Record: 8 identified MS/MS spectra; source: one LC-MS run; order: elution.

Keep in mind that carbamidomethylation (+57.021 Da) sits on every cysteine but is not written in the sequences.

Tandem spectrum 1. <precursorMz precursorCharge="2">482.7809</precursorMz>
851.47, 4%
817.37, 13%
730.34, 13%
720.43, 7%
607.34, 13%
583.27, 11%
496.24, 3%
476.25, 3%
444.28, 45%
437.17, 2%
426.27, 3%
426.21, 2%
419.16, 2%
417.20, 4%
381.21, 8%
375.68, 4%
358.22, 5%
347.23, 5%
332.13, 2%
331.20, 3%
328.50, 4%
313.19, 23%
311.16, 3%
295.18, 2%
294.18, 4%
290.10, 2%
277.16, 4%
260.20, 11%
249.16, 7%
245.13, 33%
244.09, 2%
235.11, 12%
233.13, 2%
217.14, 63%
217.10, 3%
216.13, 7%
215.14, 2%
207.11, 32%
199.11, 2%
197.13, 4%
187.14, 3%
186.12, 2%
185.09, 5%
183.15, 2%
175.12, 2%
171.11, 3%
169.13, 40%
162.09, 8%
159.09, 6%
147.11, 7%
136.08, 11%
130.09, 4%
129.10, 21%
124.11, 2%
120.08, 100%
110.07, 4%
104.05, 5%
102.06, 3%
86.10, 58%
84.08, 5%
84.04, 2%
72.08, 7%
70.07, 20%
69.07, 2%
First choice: IMLYPSKI
Confidence: 99%
What each peak is:
m/z 217.14: a2
m/z 86.10: imm(L/I)
m/z 444.28: y4
m/z 245.13: b2
m/z 313.19: int(PSK)
m/z 70.07: imm(P)
m/z 607.34: y5
m/z 136.08: imm(Y)
m/z 260.20: y2
m/z 249.16: int(LY-CO)
m/z 720.43: y6
m/z 216.13: int(SK)
m/z 84.08: imm(K-NH3)
m/z 185.09: int(PS)
m/z 358.22: b3
m/z 104.05: imm(M)
m/z 347.23: y3
m/z 851.47: y7
m/z 277.16: int(LY)
m/z 476.25: int(YPSK)
m/z 426.27: y4-H2O
m/z 295.18: int(PSK-H2O)

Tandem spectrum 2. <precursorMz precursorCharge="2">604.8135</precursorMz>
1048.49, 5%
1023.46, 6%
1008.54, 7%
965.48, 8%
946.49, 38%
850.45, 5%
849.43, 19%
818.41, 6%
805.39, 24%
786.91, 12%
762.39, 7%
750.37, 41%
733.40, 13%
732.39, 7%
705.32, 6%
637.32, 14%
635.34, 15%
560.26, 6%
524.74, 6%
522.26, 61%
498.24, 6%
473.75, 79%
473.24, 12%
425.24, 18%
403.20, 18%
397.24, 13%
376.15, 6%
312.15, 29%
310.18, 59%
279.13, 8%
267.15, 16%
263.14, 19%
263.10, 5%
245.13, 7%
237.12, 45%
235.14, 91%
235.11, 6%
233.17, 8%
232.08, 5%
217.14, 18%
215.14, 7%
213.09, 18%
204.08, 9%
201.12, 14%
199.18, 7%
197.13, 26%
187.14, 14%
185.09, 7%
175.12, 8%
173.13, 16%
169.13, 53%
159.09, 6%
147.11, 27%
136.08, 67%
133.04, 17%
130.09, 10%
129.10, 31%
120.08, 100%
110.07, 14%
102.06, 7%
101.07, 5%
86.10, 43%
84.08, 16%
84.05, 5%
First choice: YVPVDIPDYK
Confidence: 99%
What each peak is:
m/z 235.14: a2
m/z 473.75: y8²⁺
m/z 136.08: imm(Y)
m/z 522.26: y4
m/z 310.18: y2
m/z 169.13: int(VP-CO)
m/z 86.10: imm(L/I)
m/z 750.37: y6
m/z 946.49: y8
m/z 129.10: y1-H2O
m/z 312.15: int(PVD)
m/z 147.11: y1
m/z 197.13: int(VP)
m/z 263.14: b2
m/z 849.43: y7
m/z 213.09: int(PD)
m/z 84.08: imm(K-NH3)
m/z 635.34: y5
m/z 637.32: int(PVDIPD)
m/z 130.09: y1-NH3
m/z 245.13: b2-H2O
m/z 185.09: int(PD-CO)
m/z 376.15: int(PDY)

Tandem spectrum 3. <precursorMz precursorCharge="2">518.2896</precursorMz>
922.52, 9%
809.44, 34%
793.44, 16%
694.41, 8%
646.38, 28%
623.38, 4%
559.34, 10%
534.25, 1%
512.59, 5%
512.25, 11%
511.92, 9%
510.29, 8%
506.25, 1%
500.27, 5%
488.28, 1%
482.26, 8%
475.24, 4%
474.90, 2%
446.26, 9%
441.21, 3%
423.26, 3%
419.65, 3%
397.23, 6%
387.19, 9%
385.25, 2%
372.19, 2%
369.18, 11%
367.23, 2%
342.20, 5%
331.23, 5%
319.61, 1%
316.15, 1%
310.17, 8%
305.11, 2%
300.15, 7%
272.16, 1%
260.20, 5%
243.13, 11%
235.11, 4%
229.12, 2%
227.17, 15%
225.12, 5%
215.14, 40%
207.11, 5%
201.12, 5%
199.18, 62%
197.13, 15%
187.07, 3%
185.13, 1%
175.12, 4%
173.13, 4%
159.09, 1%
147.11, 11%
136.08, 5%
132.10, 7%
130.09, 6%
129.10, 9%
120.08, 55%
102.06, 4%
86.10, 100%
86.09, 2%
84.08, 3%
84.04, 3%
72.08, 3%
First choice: ELFSIDAIK
Confidence: 99%
What each peak is:
m/z 86.10: imm(L/I)
m/z 120.08: imm(F)
m/z 215.14: a2
m/z 646.38: y6
m/z 793.44: y7
m/z 147.11: y1
m/z 243.13: b2
m/z 559.34: y5
m/z 387.19: int(SIDA)
m/z 129.10: y1-H2O
m/z 446.26: y4
m/z 300.15: int(IDA)
m/z 397.23: y7²⁺
m/z 130.09: y1-NH3
m/z 225.12: b2-H2O
m/z 201.12: int(SI)
m/z 207.11: int(FS-CO)
m/z 331.23: y3
m/z 260.20: y2
m/z 102.06: a1
m/z 235.11: int(FS)
m/z 173.13: int(SI-CO)
m/z 84.08: imm(K-NH3)
m/z 187.07: int(DA)
m/z 84.04: imm(E-H2O)
m/z 229.12: int(ID)
m/z 372.19: b3-H2O
m/z 185.13: int(AI)
m/z 316.15: int(SID)

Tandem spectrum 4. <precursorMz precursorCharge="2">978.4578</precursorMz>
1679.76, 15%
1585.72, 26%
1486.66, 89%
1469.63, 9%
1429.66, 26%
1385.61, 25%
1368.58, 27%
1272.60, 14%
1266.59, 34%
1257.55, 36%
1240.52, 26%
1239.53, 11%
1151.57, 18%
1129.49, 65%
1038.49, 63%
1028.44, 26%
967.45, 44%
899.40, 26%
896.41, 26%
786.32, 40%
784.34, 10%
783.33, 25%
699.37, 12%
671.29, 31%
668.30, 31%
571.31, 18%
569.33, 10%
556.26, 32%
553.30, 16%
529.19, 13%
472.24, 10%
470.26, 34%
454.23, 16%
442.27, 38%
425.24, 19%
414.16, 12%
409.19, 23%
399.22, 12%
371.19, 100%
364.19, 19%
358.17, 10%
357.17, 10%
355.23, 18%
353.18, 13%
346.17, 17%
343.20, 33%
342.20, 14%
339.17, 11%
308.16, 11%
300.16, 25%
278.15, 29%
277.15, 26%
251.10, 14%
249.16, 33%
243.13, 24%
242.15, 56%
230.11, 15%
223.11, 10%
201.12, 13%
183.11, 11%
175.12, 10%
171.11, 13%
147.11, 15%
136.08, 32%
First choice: AGLEVTQQTEIDDFMMK
Confidence: 99%
What each peak is:
m/z 371.19: b4
m/z 1486.66: y12
m/z 1129.49: y9
m/z 242.15: b3
m/z 786.32: y6
m/z 442.27: a5
m/z 1257.55: y10
m/z 470.26: b5
m/z 343.20: a4
m/z 556.26: y4
m/z 671.29: y5
m/z 278.15: y2
m/z 1368.58: y11-NH3
m/z 1240.52: y10-NH3
m/z 1585.72: y13
m/z 1028.44: y8
m/z 899.40: y7
m/z 1385.61: y11
m/z 300.16: int(GLE)
m/z 243.13: int(LE)
m/z 409.19: y3
m/z 571.31: b6
m/z 553.30: b6-H2O
m/z 230.11: int(TQ)
m/z 147.11: y1
m/z 342.20: int(LEV)
m/z 353.18: b4-H2O
m/z 201.12: int(VT)
m/z 171.11: int(GL)
m/z 699.37: b7
m/z 399.22: int(GLEV)
m/z 1239.53: y10-H2O
m/z 183.11: int(VT-H2O)
m/z 358.17: int(TQQ)
m/z 472.24: int(QTEI)
m/z 1469.63: y12-NH3

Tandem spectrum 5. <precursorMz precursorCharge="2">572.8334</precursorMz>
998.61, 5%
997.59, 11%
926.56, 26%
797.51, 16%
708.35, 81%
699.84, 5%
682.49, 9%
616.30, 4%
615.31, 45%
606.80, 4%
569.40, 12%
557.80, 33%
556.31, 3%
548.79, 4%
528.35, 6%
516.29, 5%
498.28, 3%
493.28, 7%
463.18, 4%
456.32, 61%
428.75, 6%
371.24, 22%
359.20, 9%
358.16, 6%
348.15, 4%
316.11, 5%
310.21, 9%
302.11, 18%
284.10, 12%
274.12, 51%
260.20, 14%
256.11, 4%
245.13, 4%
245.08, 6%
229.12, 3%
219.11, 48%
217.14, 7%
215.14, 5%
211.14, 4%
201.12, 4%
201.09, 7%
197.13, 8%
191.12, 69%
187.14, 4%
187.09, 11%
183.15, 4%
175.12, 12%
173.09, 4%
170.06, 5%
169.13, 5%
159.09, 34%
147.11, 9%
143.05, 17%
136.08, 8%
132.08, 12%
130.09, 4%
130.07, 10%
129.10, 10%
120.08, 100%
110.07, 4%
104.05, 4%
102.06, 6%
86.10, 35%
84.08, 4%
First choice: FAEDLLPVLK
Confidence: 99%
What each peak is:
m/z 120.08: imm(F)
m/z 191.12: a2
m/z 456.32: y4
m/z 219.11: b2
m/z 86.10: imm(L/I)
m/z 926.56: y8
m/z 797.51: y7
m/z 260.20: y2
m/z 569.40: y5
m/z 997.59: y9
m/z 129.10: y1-H2O
m/z 147.11: y1
m/z 310.21: int(LPV)
m/z 682.49: y6
m/z 197.13: int(PV)
m/z 201.09: int(AE)
m/z 102.06: imm(E)
m/z 358.16: int(EDL)
m/z 245.08: int(ED)
m/z 169.13: int(PV-CO)
m/z 316.11: int(AED)
m/z 201.12: int(DL-CO)
m/z 183.15: int(LP-CO)
m/z 463.18: b4
m/z 348.15: b3
m/z 211.14: int(LP)
m/z 84.08: imm(K-NH3)
m/z 130.09: y1-NH3
m/z 173.09: int(AE-CO)
m/z 229.12: int(DL)

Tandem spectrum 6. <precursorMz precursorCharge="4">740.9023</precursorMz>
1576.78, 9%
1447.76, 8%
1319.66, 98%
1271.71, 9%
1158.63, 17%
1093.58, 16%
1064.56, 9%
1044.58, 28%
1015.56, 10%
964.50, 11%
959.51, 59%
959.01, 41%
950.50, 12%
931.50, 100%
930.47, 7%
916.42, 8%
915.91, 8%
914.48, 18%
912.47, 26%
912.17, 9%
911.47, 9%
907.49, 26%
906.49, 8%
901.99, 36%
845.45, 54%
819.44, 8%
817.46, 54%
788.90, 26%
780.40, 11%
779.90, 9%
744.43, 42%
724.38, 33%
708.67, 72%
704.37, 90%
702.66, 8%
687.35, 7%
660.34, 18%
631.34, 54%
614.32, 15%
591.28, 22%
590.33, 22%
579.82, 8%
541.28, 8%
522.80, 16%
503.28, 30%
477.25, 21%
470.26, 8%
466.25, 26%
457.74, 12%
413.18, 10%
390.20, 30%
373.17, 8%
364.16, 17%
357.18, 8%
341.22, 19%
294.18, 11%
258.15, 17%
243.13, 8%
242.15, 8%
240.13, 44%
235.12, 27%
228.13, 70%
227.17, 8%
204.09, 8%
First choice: NIPHEIININLIEKPEWYIQINEK
Confidence: 99%
What each peak is:
m/z 931.50: b8
m/z 1319.66: y10
m/z 704.37: b6
m/z 228.13: b2
m/z 959.51: y15²⁺ 13C
m/z 631.34: y5
m/z 817.46: b7
m/z 845.45: y13²⁺
m/z 744.43: y6
m/z 959.01: y15²⁺
m/z 901.99: y14²⁺
m/z 724.38: y11²⁺
m/z 503.28: y4
m/z 390.20: y3
m/z 1044.58: b9
m/z 235.12: int(PH)
m/z 788.90: y12²⁺
m/z 907.49: y7
m/z 466.25: b8²⁺
m/z 590.33: int(PHEII)
m/z 591.28: b5
m/z 477.25: int(IPHE)
m/z 341.22: int(IIN)
m/z 660.34: y10²⁺
m/z 914.48: b8-NH3
m/z 364.16: int(PHE)
m/z 1158.63: b10
m/z 258.15: y2-H2O
m/z 522.80: b9²⁺
m/z 1093.58: y8
m/z 614.32: y5-NH3
m/z 457.74: b8-NH3²⁺
m/z 950.50: y15-NH3²⁺
m/z 780.40: y12-H2O²⁺ 13C
m/z 413.18: int(PEW)
m/z 1015.56: y16²⁺
m/z 779.90: y12-H2O²⁺
m/z 1271.71: b11
m/z 227.17: int(II)
m/z 541.28: int(KPEW)
m/z 243.13: int(EI)
m/z 1447.76: y11
m/z 357.18: int(INE)
m/z 470.26: int(EIIN)
m/z 373.17: y3-NH3
m/z 579.82: b10²⁺
m/z 242.15: int(IQ)
m/z 687.35: b6-NH3

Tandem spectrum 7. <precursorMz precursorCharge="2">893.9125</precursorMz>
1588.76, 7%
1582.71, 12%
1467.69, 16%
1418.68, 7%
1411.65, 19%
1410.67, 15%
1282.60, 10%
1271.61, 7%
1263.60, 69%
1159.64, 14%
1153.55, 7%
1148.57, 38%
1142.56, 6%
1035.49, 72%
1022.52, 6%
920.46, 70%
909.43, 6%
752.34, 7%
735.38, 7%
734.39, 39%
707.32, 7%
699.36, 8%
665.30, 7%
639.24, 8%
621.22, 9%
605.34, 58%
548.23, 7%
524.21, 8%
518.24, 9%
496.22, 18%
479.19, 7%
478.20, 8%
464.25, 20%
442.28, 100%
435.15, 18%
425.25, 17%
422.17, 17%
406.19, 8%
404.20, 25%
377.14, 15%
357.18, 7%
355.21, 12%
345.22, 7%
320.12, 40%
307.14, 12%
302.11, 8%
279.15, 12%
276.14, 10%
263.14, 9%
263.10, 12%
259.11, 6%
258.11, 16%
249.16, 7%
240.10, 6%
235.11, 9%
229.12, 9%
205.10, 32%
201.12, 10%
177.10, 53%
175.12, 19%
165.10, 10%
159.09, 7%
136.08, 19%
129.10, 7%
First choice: GFDGFDLDWEYPGLR
Confidence: 90%
What each peak is:
m/z 442.28: y4
m/z 1035.49: y8
m/z 920.46: y7
m/z 1263.60: y10
m/z 605.34: y5
m/z 177.10: a2
m/z 320.12: b3
m/z 734.39: y6
m/z 1148.57: y9
m/z 205.10: b2
m/z 136.08: imm(Y)
m/z 175.12: y1
m/z 435.15: int(DGFD)
m/z 496.22: a5
m/z 425.25: y4-NH3
m/z 1467.69: y12
m/z 1410.67: y11
m/z 377.14: b4
m/z 1582.71: y13
m/z 263.10: int(FD)
m/z 201.12: int(DL-CO)
m/z 621.22: b6-H2O
m/z 518.24: y8²⁺
m/z 235.11: int(FD-CO)
m/z 229.12: int(DL)
m/z 302.11: b3-H2O
m/z 639.24: b6
m/z 524.21: b5
m/z 159.09: imm(W)
m/z 345.22: y3
m/z 479.19: int(WEY)

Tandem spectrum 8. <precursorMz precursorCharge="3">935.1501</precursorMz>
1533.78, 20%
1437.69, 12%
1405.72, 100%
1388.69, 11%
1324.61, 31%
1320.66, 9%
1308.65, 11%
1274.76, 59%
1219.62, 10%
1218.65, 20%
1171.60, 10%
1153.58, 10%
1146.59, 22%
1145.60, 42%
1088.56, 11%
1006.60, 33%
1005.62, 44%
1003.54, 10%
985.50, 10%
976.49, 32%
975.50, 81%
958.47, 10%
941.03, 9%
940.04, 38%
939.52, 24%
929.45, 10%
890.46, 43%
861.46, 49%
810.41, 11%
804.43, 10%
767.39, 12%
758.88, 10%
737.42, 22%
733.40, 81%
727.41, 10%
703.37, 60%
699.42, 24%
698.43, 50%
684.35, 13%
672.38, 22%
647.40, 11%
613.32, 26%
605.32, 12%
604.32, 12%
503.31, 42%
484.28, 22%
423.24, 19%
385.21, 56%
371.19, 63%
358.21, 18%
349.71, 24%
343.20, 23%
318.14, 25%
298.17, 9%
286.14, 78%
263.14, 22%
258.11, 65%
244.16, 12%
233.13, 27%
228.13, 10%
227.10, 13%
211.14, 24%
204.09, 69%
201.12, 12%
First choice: DGIVIGTVTWEVQPYGINGAPNVFTR
Confidence: 99%
What each peak is:
m/z 1405.72: y13
m/z 733.40: y6
m/z 975.50: y9
m/z 286.14: b3
m/z 703.37: y13²⁺
m/z 385.21: b4
m/z 861.46: y8
m/z 1145.60: y11
m/z 318.14: int(PYG)
m/z 737.42: b8-H2O
m/z 1533.78: y14
m/z 423.24: y3
m/z 1388.69: y13-NH3
m/z 1153.58: y21²⁺
m/z 1171.60: b11
m/z 758.88: y14-NH3²⁺
m/z 958.47: y9-NH3

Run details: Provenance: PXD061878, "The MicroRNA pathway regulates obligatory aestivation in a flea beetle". The sample analysed here came from Psylliodes chrysocephalus. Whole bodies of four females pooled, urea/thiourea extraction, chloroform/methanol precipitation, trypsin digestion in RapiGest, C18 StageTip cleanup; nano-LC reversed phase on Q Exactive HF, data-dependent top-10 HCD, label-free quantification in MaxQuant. Sample conditions: material: whole body, adult females (pool of 4). Peptides were produced with trypsin as the protease. The experiment used HCD for fragmentation.